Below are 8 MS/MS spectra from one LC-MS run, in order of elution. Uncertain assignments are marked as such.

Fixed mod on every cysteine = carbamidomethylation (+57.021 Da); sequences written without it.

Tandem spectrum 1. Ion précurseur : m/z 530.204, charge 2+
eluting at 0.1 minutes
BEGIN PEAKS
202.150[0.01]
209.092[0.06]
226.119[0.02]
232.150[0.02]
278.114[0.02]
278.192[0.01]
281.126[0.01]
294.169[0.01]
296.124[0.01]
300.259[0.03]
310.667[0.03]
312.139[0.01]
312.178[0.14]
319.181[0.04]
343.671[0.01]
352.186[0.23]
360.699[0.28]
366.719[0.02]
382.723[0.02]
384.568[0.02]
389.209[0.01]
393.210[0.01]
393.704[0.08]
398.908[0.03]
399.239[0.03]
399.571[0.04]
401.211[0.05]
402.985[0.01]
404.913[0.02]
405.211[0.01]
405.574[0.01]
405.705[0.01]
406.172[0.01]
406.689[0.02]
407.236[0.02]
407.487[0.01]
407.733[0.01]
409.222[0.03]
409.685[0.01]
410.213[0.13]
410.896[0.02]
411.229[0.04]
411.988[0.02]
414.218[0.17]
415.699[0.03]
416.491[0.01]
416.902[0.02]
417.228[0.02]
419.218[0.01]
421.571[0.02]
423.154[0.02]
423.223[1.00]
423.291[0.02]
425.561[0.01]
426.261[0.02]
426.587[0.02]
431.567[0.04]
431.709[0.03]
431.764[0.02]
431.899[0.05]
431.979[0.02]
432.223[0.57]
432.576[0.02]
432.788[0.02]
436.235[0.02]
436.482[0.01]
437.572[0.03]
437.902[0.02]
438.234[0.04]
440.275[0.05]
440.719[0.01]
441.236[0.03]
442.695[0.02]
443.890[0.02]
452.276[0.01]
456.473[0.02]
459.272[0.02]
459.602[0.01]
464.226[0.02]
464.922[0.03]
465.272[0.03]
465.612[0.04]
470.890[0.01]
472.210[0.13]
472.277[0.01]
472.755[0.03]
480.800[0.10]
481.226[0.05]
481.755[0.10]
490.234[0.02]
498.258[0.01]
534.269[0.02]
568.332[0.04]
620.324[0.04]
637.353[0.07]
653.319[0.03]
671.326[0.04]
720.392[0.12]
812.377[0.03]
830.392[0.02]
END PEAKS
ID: no confident match

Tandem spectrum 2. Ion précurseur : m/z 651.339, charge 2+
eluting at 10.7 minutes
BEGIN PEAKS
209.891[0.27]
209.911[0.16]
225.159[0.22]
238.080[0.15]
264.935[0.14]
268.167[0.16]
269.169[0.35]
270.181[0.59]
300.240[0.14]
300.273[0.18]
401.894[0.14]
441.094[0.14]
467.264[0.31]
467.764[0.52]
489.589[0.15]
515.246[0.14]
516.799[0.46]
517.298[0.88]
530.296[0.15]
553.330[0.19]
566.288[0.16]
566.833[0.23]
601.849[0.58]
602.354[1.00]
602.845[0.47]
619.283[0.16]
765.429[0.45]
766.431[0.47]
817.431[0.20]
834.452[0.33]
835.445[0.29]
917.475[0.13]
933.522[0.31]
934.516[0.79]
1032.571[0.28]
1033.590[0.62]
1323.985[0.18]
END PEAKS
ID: not identified

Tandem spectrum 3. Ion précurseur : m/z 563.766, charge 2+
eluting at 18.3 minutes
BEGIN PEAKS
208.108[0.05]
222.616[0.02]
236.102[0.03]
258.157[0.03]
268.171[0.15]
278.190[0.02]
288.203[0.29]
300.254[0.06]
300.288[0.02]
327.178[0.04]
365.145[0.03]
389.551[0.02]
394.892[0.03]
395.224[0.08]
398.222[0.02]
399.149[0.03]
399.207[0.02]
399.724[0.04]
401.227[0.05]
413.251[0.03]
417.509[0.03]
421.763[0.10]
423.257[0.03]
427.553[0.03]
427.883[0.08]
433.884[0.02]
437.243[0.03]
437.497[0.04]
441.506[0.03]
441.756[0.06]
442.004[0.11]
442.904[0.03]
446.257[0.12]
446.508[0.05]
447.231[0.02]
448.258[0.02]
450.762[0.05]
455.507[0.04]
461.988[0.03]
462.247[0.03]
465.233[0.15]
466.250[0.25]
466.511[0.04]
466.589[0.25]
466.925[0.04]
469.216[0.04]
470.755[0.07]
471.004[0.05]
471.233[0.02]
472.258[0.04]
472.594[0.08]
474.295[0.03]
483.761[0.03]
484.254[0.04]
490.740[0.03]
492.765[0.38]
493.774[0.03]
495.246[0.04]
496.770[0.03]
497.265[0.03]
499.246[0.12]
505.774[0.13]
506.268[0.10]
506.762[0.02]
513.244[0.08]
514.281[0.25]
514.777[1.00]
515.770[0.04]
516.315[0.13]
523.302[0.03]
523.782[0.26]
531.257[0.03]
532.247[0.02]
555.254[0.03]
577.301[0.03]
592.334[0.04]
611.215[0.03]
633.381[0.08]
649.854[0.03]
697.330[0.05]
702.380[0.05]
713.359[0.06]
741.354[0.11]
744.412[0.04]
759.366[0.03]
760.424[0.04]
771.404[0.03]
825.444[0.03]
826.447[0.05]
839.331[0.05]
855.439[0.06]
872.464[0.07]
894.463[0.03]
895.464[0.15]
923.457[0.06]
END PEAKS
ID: RTS(ph)ADVEIR 80%
Interpreted peaks:
b2	258.157
y2	288.203
b3-H3PO4	327.178
b5-H3PO4	513.244
p-H3PO4 2+	514.777
y4	516.315
p-NH3 2+	555.254
b5	611.215
y6	702.380
b7-H3PO4	741.354
y7-H3PO4	771.404
b7	839.331

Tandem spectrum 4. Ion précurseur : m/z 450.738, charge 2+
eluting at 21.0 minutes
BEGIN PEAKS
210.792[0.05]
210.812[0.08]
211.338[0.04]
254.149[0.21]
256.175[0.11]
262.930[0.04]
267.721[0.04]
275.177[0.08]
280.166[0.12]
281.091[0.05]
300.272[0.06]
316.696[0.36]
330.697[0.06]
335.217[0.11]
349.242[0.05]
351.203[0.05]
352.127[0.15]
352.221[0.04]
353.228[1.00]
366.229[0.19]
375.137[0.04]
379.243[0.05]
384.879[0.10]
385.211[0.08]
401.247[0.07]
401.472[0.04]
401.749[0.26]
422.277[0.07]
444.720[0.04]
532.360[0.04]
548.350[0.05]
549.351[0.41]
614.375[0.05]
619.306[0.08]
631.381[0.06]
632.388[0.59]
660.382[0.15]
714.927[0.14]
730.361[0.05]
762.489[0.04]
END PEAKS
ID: no peptide assigned

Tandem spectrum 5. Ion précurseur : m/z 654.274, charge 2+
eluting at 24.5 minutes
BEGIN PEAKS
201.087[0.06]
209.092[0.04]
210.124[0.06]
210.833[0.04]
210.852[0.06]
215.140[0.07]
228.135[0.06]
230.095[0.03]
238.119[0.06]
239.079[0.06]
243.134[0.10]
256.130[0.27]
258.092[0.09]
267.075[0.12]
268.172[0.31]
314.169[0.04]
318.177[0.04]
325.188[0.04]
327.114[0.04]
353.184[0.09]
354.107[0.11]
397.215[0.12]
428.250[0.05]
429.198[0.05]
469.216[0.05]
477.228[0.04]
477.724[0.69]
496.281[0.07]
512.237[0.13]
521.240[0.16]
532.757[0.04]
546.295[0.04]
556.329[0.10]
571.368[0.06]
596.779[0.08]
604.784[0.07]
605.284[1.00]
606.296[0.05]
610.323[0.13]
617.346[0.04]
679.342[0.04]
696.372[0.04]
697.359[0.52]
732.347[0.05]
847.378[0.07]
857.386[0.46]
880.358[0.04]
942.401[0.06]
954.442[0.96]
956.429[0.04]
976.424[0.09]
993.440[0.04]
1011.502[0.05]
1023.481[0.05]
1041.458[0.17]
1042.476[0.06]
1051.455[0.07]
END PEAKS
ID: EAMEDGEIDGNK 75%
Interpreted peaks:
b2	201.087
y3	318.177
y5	546.295
y7	732.347
y8	847.378
y9	976.424

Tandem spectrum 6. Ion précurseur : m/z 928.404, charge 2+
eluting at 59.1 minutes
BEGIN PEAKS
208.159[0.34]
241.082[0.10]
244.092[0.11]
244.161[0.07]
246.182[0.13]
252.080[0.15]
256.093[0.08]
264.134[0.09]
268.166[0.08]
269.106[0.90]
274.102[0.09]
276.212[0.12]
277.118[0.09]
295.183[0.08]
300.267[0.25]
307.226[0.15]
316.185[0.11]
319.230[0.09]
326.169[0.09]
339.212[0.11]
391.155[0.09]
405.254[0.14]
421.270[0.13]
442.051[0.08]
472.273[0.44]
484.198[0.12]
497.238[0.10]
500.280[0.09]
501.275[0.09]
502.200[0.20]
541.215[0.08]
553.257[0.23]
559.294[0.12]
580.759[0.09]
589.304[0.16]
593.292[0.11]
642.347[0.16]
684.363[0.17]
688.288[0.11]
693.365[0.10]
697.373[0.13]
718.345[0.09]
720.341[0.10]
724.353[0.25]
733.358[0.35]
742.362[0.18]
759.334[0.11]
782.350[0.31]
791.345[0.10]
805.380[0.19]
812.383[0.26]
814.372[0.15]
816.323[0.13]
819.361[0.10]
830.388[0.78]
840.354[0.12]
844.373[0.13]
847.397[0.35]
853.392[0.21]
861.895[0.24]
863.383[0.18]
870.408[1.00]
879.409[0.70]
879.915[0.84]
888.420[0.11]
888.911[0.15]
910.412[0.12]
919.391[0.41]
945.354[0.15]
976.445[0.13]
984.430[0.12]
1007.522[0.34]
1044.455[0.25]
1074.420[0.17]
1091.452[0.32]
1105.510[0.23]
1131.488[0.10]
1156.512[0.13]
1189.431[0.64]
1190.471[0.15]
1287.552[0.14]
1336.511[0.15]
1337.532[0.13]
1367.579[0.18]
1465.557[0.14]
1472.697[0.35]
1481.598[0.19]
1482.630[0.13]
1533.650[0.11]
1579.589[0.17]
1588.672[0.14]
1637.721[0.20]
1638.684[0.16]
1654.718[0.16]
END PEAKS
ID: unknown

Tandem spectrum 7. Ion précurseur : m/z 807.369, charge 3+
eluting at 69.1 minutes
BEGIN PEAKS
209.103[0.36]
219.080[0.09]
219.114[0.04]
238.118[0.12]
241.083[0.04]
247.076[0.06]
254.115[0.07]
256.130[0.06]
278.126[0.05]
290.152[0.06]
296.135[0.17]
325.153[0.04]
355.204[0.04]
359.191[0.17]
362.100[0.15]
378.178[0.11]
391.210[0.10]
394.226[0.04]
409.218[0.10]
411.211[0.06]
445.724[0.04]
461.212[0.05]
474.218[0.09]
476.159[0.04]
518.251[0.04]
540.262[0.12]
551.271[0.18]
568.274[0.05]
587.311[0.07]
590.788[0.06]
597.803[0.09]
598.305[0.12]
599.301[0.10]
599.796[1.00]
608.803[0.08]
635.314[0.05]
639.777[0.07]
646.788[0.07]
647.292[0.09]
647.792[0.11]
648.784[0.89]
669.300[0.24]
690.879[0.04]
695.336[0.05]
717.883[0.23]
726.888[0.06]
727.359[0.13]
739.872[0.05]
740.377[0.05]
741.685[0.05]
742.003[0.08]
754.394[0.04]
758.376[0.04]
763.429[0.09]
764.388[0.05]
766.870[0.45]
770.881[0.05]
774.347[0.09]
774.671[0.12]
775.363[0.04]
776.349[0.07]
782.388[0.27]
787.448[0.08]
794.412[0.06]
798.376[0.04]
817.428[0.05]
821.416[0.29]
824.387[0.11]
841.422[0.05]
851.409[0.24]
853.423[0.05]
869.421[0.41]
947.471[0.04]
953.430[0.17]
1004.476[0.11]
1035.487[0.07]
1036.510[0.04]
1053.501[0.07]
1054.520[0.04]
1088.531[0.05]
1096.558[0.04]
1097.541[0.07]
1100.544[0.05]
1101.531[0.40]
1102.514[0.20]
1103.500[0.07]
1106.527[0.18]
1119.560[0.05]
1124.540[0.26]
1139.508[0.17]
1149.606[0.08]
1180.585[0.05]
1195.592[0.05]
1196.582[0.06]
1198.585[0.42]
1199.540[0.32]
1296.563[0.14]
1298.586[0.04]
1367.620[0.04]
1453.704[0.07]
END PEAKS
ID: unknown

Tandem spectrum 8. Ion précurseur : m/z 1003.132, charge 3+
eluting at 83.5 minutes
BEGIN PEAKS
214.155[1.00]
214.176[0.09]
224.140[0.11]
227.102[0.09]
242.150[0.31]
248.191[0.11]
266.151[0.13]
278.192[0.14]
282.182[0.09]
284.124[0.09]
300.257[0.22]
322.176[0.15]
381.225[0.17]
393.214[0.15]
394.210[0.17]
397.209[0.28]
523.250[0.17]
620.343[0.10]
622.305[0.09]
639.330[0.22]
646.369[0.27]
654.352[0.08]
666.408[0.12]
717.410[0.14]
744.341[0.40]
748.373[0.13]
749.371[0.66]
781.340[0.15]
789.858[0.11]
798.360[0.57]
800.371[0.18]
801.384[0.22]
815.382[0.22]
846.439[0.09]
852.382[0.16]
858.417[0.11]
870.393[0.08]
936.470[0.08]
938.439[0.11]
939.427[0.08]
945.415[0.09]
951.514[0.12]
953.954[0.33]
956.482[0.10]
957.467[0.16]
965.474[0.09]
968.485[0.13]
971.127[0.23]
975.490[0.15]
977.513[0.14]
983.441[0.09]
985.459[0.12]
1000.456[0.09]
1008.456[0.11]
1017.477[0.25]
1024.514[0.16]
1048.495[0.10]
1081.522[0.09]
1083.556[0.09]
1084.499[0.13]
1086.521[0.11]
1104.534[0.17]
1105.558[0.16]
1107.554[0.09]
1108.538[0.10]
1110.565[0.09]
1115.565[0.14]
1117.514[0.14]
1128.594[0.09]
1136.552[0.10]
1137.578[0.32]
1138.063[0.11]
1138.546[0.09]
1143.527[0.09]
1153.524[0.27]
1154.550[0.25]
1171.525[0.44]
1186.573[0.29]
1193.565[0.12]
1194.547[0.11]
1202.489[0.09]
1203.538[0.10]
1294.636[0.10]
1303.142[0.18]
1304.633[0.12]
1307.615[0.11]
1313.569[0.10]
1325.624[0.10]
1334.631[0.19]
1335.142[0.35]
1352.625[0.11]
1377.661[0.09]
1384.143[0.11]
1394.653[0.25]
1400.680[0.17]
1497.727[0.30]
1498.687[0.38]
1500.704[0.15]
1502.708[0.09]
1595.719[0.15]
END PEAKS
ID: QLPALDGSLM(ox)GPESPPAQEEEAPVS(ph)PHK 90%
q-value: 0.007; Organism: Homo sapiens
Interpreted peaks:
a2	214.155
b2-H2O	224.140
int PE	227.102
b2	242.150
int PPA	266.151
int LPA	282.182
int GPE	284.124
b3-NH3	322.176
y3	381.225
b4-NH3	393.214
int PPAQ	394.210
int PALD	397.209
int PPAQE	523.250
b6-H2O	620.343
y6-H3PO4	646.369
y7-H3PO4	717.410
y6	744.341
y14-H3PO4 2+	749.371
y14-NH3 2+	789.858
y14 2+	798.360
y7	815.382
y8-H3PO4	846.439
y9-H3PO4	975.490
y18 2+	983.441
b10-H2O	1024.514
b11-H2O	1081.522
y10-H3PO4	1104.534
y22-H3PO4 2+	1136.552
y10	1202.489
b13-H2O	1307.615
b13	1325.624
y26-H3PO4 2+	1334.631
y26-H3PO4 2+ iso1	1335.142
b14-H2O	1394.653
y13-H3PO4	1400.680
y14-H3PO4	1497.727
y13	1498.687
y14	1595.719

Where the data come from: Sample source (organism): Homo sapiens. Sample conditions: strain: Jurkat (CD22BBz CAR clone) co-incubated with NALM6; material: cells; time: 15 min co-incubation; extract: phosphopeptides (TiO2 and Fe-NTA enrichment); fraction: high pH fraction 5. enzyme=trypsin. Note that the data were acquired on Q Exactive HF-X with HCD fragmentation.